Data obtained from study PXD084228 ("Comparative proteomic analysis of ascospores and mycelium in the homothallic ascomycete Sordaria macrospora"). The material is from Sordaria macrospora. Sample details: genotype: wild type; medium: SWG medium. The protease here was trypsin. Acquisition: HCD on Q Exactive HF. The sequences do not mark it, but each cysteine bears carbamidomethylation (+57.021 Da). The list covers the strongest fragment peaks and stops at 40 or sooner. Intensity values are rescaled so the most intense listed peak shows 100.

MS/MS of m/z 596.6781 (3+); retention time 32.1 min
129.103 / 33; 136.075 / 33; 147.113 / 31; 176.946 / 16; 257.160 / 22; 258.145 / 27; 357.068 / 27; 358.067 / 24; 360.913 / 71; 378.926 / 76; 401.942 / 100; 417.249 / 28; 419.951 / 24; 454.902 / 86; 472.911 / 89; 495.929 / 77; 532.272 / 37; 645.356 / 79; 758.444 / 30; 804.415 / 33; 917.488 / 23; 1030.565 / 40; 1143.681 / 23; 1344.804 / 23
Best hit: LAHRPNDLLLLDAAQK, fairly high, 90%
Mods: none
Chemical formula: C79H134N24O23
Calculated monoisotopic mass: 1787.0054 Da
Precursor error: +4.0 ppm
Intensity explained: 39%
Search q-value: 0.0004
Observed mass: 1787.012 Da
Explained peaks: 147.113 is y_1, 417.249 is y_4, 532.272 is y_5, 645.356 is y_6, 758.444 is y_7, 804.415 is b_7, 917.488 is b_8, 1030.565 is b_9, 1143.681 is b_10, 129.103 is y_1-H2O, 257.160 is y_2-H2O, 258.145 is y_2-NH3